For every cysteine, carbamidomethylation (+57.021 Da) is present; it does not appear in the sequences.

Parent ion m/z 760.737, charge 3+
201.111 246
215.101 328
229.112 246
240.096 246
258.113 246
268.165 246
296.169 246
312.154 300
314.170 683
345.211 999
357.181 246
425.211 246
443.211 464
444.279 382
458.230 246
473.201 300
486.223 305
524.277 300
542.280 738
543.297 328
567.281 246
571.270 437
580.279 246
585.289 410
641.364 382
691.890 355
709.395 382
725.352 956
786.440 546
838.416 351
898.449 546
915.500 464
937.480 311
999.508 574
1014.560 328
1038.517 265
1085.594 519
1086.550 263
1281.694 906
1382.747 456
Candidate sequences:
#1 (+42.01)-ATVEVEQVTPVAVENVEVPTK, 99%
Calculated monoisotopic mass: 2279.1897 Da
Intensity explained: 57%
Backbone bonds with an ion: 11 of 20
Organism: Arabidopsis thaliana
Fragment matches: 345.211 = y3, 1281.694 = y12, 542.280 = b5, 314.170 = b3, 999.508 = b9, 786.440 = y7, 898.449 = b8, 1085.594 = y10, 443.211 = b4, 1382.747 = y13, 444.279 = y4, 641.364 = y12++, 691.890 = y13++, 215.101 = b2, 543.297 = y10++, 1014.560 = y9, 524.277 = b5-H2O, 268.165 = int(PVA), 425.211 = b4-H2O

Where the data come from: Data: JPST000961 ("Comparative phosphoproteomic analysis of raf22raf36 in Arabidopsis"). Sample origin: Arabidopsis thaliana. Protease used: trypsin. Mass spectrometer: TripleTOF 5600.